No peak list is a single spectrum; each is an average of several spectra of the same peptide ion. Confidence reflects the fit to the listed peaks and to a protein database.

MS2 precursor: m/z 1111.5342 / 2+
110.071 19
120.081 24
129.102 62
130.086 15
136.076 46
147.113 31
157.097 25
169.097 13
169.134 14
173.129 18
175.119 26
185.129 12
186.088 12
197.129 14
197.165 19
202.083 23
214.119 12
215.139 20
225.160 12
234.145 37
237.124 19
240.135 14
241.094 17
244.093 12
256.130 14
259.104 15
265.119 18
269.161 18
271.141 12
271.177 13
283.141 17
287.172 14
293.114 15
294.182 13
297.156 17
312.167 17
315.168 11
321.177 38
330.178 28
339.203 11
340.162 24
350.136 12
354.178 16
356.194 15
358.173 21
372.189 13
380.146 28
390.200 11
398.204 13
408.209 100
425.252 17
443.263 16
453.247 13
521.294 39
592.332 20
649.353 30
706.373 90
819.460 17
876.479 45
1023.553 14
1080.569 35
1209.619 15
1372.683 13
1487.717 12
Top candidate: GVGGSITYDYEGFGIGGAISSSK - 99%
Formula: C98H148N24O35
Bonds covered: 19 of 22
Source protein: Outer membrane porin C (ompC, P06996)
Species: Escherichia coli
Peak assignments: imm(F) 120.081 | a2+ 129.102 | y1-NH3+ 130.086 | imm(Y) 136.076 | y1+ 147.113 | b2+ 157.097 | AI internal 185.129 | GGA internal 186.088 | IT-H2O internal 197.129 | GGS internal 202.083 | b3+ 214.119 | IT internal 215.139 | y2+ 234.145 | TY-CO internal 237.124 | TY internal 265.119 | b4+ 271.141 | YE internal 293.114 | GGSI internal 315.168 | y3+ 321.177 | a5+ 330.178 | b5-H2O+ 340.162 | YEG internal 350.136 | b5+ 358.173 | TYD internal 380.146 | y4-H2O+ 390.200 | y4+ 408.209 | b6-H2O+ 453.247 | y5+ 521.294 | y6+ 592.332 | y7+ 649.353 | y8+ 706.373 | y9+ 819.460 | y10+ 876.479 | y11+ 1023.553 | y12+ 1080.569 | y13+ 1209.619 | y14+ 1372.683 | y15+ 1487.717

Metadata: Sample from Escherichia coli. The peptide ions were fragmented by HCD.